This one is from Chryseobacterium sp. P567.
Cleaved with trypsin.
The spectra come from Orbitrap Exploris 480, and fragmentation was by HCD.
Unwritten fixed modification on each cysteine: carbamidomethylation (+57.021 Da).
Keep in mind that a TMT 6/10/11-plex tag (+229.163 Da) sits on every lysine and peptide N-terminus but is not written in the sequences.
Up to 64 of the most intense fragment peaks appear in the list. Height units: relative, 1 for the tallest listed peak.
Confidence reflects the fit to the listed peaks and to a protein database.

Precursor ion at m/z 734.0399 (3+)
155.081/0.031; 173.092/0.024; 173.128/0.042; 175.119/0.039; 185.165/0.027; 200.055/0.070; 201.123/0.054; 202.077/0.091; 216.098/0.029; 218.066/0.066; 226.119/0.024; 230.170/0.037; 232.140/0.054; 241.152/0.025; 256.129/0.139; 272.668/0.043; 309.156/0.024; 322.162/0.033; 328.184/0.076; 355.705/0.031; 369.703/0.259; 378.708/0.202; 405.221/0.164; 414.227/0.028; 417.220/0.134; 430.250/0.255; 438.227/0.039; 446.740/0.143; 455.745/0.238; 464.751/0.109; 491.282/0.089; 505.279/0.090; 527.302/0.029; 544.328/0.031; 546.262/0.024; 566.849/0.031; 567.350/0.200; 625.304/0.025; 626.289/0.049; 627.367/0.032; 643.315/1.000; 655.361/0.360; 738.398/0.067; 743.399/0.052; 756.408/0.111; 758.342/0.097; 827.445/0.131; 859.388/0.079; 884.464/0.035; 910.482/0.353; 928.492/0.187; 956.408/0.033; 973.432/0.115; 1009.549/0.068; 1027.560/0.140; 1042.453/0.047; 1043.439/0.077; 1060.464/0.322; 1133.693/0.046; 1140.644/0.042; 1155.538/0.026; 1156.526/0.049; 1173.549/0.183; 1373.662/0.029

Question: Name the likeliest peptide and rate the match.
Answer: AEPQTATVISNTDPEGQGR, probability 99%

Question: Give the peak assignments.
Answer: 155.081 int TA-H2O, 173.092 int TA, 173.128 int TV-CO, 175.119 y1, 201.123 int TV, 216.098 int NT, 226.119 int PQ, 230.170 tag ion, 232.140 y2, 322.162 y6^2+, 417.220 y4, 430.250 b2, 527.302 b3, 546.262 y5, 625.304 y6-H2O, 626.289 y6-NH3, 627.367 a4, 643.315 y6, 655.361 b4, 738.398 b5-H2O, 756.408 b5, 758.342 y7, 827.445 b6, 859.388 y8, 910.482 b7-H2O, 928.492 b7, 956.408 y9-NH3, 973.432 y9, 1009.549 b8-H2O, 1027.560 b8, 1042.453 y10-H2O, 1043.439 y10-NH3, 1060.464 y10, 1140.644 b9, 1155.538 y11-H2O, 1156.526 y11-NH3, 1173.549 y11, 1373.662 y13